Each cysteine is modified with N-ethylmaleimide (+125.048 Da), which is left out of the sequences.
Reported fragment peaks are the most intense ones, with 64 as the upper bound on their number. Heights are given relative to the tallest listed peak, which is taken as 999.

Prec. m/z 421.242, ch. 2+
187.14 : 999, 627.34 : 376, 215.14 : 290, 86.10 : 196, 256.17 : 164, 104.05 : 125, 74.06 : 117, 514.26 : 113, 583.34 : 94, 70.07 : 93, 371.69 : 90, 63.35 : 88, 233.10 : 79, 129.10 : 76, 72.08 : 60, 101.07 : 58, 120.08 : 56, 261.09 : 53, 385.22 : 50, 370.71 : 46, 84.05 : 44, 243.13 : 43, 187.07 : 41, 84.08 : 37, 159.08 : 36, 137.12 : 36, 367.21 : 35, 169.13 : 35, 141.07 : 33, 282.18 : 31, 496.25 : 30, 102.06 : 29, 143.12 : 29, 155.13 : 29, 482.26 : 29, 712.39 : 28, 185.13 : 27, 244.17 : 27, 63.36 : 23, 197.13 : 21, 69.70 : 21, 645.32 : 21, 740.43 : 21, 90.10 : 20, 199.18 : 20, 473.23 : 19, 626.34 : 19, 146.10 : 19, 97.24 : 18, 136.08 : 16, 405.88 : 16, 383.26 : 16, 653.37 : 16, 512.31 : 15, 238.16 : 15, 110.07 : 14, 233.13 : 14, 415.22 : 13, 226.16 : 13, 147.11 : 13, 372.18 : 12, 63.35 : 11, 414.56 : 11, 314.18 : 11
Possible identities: {"TLIEETK[+8.0142]": "confident"}
Molecular formula: C30[13C]6H64N6[15N]2O14
Theoretical neutral mass: 840.4684 Da
Share of listed intensity explained: 62%
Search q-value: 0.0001
Protein's organism: Drosophila melanogaster
Annotation: {"74.06": "a1", "84.05": "immonium E-H2O", "86.10": "immonium L/I", "102.06": "immonium E", "137.12": "y1-H2O", "155.13": "y1", "187.14": "a2", "197.13": "b2-H2O", "215.14": "b2", "238.16": "y2-H2O", "243.13": "int. IE", "256.17": "y2", "314.18": "y5²⁺", "367.21": "y3-H2O", "372.18": "int. IEE", "385.22": "y3", "473.23": "int. IEET", "496.25": "y4-H2O", "514.26": "y4", "627.34": "y5", "740.43": "y6"}

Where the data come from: The biological source of the sample is Drosophila melanogaster. Sample conditions: strain: S2R+; material: cells; silac mix: Hakai knockdown (heavy) vs lacZ control knockdown (light), forward. Digested with trypsin. Tandem mass spectra were obtained on Q Exactive Plus by means of HCD fragmentation.